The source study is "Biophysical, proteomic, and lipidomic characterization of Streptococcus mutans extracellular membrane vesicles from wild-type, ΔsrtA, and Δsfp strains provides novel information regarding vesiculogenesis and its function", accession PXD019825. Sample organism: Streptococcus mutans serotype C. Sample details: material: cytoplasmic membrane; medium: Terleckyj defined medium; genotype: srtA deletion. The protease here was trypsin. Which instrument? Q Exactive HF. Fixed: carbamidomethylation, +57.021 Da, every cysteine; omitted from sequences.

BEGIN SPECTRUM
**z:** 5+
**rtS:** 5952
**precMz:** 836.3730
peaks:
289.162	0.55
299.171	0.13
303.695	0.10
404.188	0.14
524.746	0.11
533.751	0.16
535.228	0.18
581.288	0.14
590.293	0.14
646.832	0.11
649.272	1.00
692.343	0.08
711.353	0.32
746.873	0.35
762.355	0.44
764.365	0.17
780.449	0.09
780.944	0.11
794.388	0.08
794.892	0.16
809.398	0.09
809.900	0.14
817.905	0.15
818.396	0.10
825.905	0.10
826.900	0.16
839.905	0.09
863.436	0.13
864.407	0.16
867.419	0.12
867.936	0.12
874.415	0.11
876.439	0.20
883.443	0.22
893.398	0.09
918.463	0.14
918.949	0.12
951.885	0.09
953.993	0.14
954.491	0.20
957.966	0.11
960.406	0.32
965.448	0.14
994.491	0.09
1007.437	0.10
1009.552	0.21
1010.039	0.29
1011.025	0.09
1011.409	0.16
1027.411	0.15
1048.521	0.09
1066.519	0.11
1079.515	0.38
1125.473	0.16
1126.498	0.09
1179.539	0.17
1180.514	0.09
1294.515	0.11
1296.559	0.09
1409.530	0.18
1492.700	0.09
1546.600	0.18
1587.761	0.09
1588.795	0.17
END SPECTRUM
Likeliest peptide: NDKAANDHLSILEAWSYNDTPYLHDDGDNMINMDNR (very high, 99%)
Molecular formula: C176H261N51O64S2; Calculated monoisotopic mass: 4176.8178 Da; Precursor error: +2.6 ppm; Share of listed intensity explained: 47%; Cleavages seen: 18 of 35; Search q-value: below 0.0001; Protein match: Glucosyltransferase-SI (gtfC, P13470); Taxon: Streptococcus mutans; Order not fixed by the main ion series: N1-S10, S16-Y17, N18-T20, P21-L23, D26-D28, N35-R36
Identified fragments:
| m/z | ion |
|---|---|
| 289.162 | y(2) |
| 404.188 | y(3) |
| 524.746 | b(10)-H2O^2 |
| 533.751 | b(10)^2 |
| 535.228 | y(4) |
| 581.288 | b(11)-H2O^2 |
| 590.293 | b(11)^2 |
| 646.832 | b(12)^2 |
| 649.272 | y(5) |
| 711.353 | b(13)^2 |
| 746.873 | b(14)^2 |
| 762.355 | y(6) |
| 839.905 | b(15)^2 |
| 874.415 | b(16)-H2O^2 |
| 893.398 | y(7) |
| 951.885 | y(16)-NH3^2 |
| 960.406 | y(16)^2 |
| 1007.437 | y(8) |
| 1125.473 | y(19)^2 |
| 1294.515 | y(11) |
| 1409.530 | y(12) |
| 1546.600 | y(13) |